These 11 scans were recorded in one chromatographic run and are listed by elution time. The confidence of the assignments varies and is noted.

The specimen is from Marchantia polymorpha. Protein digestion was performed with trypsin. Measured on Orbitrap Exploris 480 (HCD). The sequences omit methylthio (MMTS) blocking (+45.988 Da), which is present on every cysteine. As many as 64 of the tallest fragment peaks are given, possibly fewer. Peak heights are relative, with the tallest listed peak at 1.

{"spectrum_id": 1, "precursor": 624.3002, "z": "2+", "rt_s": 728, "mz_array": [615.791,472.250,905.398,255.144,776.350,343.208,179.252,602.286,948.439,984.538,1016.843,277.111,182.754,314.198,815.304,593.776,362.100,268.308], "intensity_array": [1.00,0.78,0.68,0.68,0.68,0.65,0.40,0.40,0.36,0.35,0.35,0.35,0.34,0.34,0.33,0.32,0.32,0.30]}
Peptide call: RTTGTGSDEAPR (prob. 60%)
Peak assignments:
m/z 255.14: y2-NH3
m/z 343.21: y3
m/z 472.25: y4
m/z 615.79: prec-NH3 2+
m/z 776.35: b8
m/z 905.40: b9

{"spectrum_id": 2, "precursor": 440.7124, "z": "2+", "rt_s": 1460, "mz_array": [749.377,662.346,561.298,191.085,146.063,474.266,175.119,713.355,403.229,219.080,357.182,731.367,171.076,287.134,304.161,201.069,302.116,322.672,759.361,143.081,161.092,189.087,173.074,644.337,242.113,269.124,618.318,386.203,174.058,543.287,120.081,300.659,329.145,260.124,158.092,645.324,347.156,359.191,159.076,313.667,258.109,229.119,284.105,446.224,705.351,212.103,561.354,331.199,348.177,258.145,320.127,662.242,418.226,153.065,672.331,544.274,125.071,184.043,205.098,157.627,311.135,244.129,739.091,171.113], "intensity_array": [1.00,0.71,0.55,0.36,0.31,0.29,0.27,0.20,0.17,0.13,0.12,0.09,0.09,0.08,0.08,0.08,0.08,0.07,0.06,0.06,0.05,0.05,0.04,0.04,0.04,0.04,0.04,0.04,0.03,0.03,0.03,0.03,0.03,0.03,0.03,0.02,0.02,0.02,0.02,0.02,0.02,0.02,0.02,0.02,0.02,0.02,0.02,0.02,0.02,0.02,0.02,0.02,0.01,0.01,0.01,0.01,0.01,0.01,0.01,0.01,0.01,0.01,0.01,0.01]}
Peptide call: MSTEKER (prob. 80%)
Peak assignments:
m/z 158.09: y1-NH3
m/z 161.09: int ST-CO
m/z 171.08: int ST-H2O
m/z 175.12: y1
m/z 189.09: int ST
m/z 191.09: a2
m/z 201.07: b2-H2O
m/z 219.08: b2
m/z 258.15: int EK
m/z 287.13: y2-NH3
m/z 302.12: b3-H2O
m/z 304.16: y2
m/z 320.13: b3
m/z 322.67: y5-H2O 2+
m/z 359.19: int TEK
m/z 446.22: int STEK
m/z 543.29: y4-H2O
m/z 544.27: y4-NH3
m/z 561.30: y4
m/z 644.34: y5-H2O
m/z 645.32: y5-NH3
m/z 662.35: y5
m/z 731.37: y6-H2O
m/z 749.38: y6

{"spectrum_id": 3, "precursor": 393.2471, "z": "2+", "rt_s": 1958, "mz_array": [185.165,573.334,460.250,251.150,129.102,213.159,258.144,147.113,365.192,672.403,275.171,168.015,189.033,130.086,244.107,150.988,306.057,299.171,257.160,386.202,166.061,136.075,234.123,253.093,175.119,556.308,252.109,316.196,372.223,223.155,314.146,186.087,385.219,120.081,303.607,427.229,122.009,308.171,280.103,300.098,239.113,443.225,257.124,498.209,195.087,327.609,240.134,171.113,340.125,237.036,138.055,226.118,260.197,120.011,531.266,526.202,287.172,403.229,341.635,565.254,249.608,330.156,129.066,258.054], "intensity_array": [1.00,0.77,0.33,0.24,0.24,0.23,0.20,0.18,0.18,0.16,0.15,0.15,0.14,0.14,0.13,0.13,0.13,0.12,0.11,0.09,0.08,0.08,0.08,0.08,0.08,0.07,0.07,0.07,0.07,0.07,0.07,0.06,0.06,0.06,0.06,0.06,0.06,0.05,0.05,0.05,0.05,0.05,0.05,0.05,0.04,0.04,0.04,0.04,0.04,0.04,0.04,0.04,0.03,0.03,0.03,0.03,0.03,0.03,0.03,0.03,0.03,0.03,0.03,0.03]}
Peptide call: LVLGQQK (prob. 95%)
Modifications: none
Backbone bonds with an ion: 6 of 6
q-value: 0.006
Peak assignments:
m/z 129.10: y1-H2O
m/z 130.09: y1-NH3
m/z 147.11: y1
m/z 171.11: int LG
m/z 185.17: a2
m/z 186.09: int GQ
m/z 213.16: b2
m/z 257.12: int QQ
m/z 257.16: y2-H2O
m/z 258.14: y2-NH3
m/z 275.17: y2
m/z 287.17: y5 2+
m/z 299.17: int LGQ
m/z 314.15: int GQQ
m/z 385.22: y3-H2O
m/z 386.20: y3-NH3
m/z 403.23: y3
m/z 427.23: int LGQQ
m/z 443.23: y4-NH3
m/z 460.25: y4
m/z 556.31: y5-NH3
m/z 573.33: y5
m/z 672.40: y6

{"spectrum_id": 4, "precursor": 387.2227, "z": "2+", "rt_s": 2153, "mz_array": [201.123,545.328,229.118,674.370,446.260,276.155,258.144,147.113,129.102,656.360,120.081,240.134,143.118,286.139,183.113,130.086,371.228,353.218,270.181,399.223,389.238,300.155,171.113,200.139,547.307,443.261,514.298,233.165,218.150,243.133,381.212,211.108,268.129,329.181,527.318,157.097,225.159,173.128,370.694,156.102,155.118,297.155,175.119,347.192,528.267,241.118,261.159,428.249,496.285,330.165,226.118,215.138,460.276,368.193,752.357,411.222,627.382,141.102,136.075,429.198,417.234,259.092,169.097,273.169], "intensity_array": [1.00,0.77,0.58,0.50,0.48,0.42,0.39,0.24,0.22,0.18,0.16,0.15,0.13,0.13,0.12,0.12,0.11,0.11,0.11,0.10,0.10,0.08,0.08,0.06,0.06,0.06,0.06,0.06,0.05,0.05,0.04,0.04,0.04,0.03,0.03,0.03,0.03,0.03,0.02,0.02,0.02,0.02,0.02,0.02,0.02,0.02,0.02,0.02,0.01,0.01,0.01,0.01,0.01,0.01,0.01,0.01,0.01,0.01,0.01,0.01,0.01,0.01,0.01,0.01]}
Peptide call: VEVGIEK (prob. 90%)
Modifications: none
Backbone bonds with an ion: 6 of 6
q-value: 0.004
Peak assignments:
m/z 129.10: y1-H2O
m/z 130.09: y1-NH3
m/z 143.12: int GI-CO
m/z 147.11: y1
m/z 157.10: int VG
m/z 171.11: int GI
m/z 201.12: a2
m/z 211.11: b2-H2O
m/z 215.14: int IE-CO
m/z 229.12: b2
m/z 243.13: int IE
m/z 258.14: y2-H2O
m/z 268.13: int EVG-H2O
m/z 270.18: int VGI
m/z 273.17: y5 2+
m/z 276.16: y2
m/z 286.14: int EVG
m/z 300.16: int GIE
m/z 371.23: y3-H2O
m/z 389.24: y3
m/z 399.22: int EVGI
m/z 428.25: y4-H2O
m/z 446.26: y4
m/z 527.32: y5-H2O
m/z 545.33: y5
m/z 656.36: y6-H2O
m/z 674.37: y6

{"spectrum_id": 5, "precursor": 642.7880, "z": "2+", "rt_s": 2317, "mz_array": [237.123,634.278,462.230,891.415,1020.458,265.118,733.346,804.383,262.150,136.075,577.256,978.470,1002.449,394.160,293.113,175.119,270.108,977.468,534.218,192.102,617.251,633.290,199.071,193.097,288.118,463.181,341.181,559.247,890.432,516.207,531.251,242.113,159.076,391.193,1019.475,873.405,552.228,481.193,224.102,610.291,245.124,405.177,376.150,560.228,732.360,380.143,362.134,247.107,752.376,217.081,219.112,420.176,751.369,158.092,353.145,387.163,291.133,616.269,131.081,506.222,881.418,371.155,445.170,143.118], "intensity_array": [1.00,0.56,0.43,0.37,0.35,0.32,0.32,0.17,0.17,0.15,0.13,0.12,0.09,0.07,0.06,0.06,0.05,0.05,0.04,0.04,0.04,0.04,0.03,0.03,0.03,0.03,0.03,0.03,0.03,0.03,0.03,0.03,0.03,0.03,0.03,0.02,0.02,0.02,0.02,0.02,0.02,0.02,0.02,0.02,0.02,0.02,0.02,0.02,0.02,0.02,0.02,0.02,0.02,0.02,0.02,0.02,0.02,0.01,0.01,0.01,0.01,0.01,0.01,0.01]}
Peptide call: unassigned

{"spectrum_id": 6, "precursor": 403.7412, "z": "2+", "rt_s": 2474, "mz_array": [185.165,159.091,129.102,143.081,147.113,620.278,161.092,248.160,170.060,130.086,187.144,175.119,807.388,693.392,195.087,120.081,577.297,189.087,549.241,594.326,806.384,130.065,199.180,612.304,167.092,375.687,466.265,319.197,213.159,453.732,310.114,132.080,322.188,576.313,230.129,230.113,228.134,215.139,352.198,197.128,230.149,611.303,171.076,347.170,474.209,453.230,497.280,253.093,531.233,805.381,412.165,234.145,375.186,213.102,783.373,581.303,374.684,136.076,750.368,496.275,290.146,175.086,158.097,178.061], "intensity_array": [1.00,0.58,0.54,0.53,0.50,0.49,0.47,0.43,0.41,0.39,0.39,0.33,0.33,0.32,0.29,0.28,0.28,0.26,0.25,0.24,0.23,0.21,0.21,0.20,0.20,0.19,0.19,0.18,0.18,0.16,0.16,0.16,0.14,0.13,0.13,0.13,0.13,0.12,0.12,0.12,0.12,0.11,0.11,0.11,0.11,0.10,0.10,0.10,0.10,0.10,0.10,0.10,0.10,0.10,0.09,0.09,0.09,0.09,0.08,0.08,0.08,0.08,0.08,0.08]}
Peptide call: IVQFATK (prob. 95%)
Modifications: none
Backbone bonds with an ion: 6 of 6
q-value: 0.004
Peak assignments:
m/z 120.08: F immonium
m/z 129.10: y1-H2O
m/z 130.09: y1-NH3
m/z 147.11: y1
m/z 185.17: a2
m/z 213.16: b2
m/z 230.15: y2-H2O
m/z 248.16: y2
m/z 319.20: y3
m/z 347.17: int QFA
m/z 466.27: y4
m/z 576.31: y5-H2O
m/z 577.30: y5-NH3
m/z 594.33: y5
m/z 693.39: y6

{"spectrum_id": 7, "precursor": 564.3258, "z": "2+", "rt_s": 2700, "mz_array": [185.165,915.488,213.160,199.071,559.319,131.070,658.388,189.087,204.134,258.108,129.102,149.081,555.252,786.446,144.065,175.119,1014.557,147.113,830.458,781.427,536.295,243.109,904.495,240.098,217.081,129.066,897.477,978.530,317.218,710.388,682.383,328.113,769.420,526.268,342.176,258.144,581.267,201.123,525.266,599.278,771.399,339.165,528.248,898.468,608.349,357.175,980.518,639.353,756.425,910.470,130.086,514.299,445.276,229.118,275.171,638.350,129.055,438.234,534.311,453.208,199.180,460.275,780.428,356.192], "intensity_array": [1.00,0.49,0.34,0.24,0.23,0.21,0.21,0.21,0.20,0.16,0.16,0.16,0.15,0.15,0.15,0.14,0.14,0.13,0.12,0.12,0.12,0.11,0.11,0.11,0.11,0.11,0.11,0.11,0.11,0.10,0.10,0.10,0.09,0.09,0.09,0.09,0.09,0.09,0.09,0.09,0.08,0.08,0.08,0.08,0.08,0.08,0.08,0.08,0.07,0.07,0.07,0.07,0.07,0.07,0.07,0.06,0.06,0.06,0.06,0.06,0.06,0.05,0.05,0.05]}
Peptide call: IVEQVNQIGK (prob. 99%)
Modifications: none
Backbone bonds with an ion: 9 of 9
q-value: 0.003
Peak assignments:
m/z 129.10: y1-H2O
m/z 130.09: y1-NH3
m/z 147.11: y1
m/z 185.17: a2
m/z 201.12: int VE-CO
m/z 204.13: y2
m/z 213.16: b2
m/z 229.12: int VE
m/z 240.10: int EQ-H2O
m/z 243.11: int NQ
m/z 258.11: int EQ
m/z 317.22: y3
m/z 339.17: int VEQ-H2O
m/z 342.18: int QVN
m/z 356.19: int NQI
m/z 357.18: int VEQ
m/z 445.28: y4
m/z 559.32: y5
m/z 658.39: y6
m/z 769.42: y7-NH3
m/z 786.45: y7
m/z 897.48: y8-H2O
m/z 898.47: y8-NH3
m/z 915.49: y8
m/z 1014.56: y9
Further peaks fit a co-eluting peptide: DTEAALSYQK [z=2] - b2 217.08, y2 275.17, y3 438.23, y4 525.27, y5 638.35, y7 780.43

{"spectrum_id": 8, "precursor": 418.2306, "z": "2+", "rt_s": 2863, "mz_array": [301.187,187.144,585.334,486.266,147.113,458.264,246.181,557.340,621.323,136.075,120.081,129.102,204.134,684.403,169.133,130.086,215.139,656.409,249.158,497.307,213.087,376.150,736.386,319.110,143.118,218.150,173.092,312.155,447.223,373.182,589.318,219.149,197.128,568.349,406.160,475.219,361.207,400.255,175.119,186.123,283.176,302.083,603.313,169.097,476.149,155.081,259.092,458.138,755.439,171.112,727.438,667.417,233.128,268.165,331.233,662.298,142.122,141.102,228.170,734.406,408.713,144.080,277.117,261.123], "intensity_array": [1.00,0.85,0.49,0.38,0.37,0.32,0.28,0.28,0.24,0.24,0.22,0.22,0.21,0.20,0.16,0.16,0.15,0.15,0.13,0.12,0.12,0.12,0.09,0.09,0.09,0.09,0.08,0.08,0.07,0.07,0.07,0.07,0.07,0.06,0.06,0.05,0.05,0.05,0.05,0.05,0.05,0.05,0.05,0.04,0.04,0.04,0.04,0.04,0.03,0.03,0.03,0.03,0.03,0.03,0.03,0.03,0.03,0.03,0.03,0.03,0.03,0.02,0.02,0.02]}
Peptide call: TLYPDVK (prob. 95%)
Modifications: none
Backbone bonds with an ion: 6 of 6
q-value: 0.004
Peak assignments:
m/z 129.10: y1-H2O
m/z 130.09: y1-NH3
m/z 136.08: Y immonium
m/z 147.11: y1
m/z 187.14: a2
m/z 197.13: b2-H2O
m/z 215.14: b2
m/z 228.17: y2-H2O
m/z 246.18: y2
m/z 312.16: int PDV
m/z 361.21: y3
m/z 376.15: int YPD
m/z 458.26: y4
m/z 475.22: int YPDV
m/z 603.31: y5-H2O
m/z 621.32: y5
m/z 734.41: y6
Further peaks fit a co-eluting peptide: RESLVVAPVPGK [z=3] - y2 204.13, y3 301.19, b3 373.18, y4 400.26, b4 486.27, y5 497.31, b5 585.33, y7 667.42, b6 684.40, b7 755.44

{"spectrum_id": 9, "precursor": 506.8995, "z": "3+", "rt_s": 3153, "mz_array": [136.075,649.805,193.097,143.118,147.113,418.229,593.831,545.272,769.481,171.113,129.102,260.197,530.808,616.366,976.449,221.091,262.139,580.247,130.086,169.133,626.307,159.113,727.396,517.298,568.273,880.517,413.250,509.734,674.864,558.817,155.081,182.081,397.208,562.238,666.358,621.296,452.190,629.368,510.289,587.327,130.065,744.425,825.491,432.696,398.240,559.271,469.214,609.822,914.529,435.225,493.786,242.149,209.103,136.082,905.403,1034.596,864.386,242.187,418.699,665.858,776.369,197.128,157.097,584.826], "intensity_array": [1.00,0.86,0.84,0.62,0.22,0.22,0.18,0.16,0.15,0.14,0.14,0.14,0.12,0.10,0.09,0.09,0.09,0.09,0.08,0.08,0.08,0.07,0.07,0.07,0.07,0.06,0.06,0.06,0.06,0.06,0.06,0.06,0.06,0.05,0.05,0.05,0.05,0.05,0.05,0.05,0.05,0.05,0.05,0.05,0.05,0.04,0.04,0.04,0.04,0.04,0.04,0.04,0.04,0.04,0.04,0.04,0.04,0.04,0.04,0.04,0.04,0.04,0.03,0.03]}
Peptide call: no confident match

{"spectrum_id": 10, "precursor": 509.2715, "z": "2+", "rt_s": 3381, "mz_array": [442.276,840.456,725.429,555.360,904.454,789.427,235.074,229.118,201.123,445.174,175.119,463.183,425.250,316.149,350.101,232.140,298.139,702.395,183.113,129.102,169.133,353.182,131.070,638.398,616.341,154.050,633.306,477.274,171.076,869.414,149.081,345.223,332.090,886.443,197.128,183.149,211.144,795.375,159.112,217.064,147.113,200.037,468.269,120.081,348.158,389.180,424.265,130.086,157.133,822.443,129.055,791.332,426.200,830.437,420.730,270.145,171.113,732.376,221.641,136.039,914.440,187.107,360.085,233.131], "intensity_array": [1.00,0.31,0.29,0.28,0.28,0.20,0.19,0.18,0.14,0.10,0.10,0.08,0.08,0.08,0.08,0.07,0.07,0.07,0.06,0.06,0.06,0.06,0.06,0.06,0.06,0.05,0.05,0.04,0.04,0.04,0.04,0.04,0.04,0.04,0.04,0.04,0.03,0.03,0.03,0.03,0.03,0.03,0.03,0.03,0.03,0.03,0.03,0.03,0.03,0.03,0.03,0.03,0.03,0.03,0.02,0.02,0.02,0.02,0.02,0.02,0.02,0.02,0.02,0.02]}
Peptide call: unknown

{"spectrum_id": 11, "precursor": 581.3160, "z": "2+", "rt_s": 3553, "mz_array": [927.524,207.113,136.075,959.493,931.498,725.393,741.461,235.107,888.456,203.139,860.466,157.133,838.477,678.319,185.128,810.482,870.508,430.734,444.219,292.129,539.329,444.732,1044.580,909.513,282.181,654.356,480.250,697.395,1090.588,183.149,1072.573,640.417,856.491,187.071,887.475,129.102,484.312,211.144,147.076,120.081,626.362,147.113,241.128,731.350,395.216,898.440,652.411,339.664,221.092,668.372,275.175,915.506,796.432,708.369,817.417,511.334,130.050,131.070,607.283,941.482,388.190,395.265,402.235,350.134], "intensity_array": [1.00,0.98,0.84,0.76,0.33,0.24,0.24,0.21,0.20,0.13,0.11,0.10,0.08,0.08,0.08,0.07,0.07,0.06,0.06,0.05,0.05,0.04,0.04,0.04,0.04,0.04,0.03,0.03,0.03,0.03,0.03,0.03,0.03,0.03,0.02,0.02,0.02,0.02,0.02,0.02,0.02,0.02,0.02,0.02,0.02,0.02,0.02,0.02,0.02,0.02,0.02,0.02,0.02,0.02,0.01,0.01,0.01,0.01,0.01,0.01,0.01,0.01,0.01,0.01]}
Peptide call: AYGELPDKIR (prob. 40%)
Peak assignments:
m/z 136.08: Y immonium
m/z 183.15: int LP-CO
m/z 187.07: int GE
m/z 207.11: a2
m/z 211.14: int LP
m/z 221.09: int YG
m/z 235.11: b2
m/z 292.13: b3
m/z 350.13: int YGE
m/z 741.46: y6
m/z 870.51: y7
m/z 909.51: y8-H2O
m/z 927.52: y8
m/z 1072.57: y9-H2O
m/z 1090.59: y9